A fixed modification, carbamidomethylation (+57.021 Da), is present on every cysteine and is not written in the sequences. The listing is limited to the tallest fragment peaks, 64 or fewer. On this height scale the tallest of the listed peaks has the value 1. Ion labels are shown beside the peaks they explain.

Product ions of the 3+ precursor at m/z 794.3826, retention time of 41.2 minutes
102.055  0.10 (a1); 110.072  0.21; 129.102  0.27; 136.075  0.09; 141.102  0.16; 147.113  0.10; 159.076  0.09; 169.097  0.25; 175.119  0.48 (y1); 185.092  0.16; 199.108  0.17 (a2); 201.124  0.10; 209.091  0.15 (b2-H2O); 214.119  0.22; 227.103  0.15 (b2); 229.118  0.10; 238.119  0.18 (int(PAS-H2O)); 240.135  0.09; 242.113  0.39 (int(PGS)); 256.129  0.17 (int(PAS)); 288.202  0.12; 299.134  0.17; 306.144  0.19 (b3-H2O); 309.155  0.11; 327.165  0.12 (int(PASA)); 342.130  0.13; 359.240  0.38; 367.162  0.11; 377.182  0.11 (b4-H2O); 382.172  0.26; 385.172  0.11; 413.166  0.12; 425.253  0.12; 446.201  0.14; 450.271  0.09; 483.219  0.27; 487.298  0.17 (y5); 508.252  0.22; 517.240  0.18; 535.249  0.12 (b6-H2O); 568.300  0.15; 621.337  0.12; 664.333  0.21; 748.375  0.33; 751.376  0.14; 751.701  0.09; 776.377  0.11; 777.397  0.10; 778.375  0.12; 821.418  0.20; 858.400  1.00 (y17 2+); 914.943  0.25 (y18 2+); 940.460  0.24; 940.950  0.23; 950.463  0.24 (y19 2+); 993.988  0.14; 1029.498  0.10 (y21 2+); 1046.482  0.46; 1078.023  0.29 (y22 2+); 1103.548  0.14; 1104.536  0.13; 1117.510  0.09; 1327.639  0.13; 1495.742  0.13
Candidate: EPPASALPGSQAADSDREDAAVAR (confidence 0.90)
Formula: C97H157N31O39
Precursor error: +0.2 ppm
Explained intensity: 37%
Backbone bonds with an ion: 7 of 23
Protein match: snRNA-activating protein complex subunit 3 (SNAPC3, Q92966)
Taxon: Homo sapiens
Observed mass: 2380.126 Da
Residues the ladder does not order: E1-P2, A4-S5, P8-D19, A20-A23

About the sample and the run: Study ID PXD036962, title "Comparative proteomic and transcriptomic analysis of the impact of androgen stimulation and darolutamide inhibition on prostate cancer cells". The origin of the sample is Homo sapiens. The sample: strain: VCaP; material: prostate cancer cell line. enzyme=trypsin. Fragment spectra were generated by HCD and measured on Q Exactive Plus.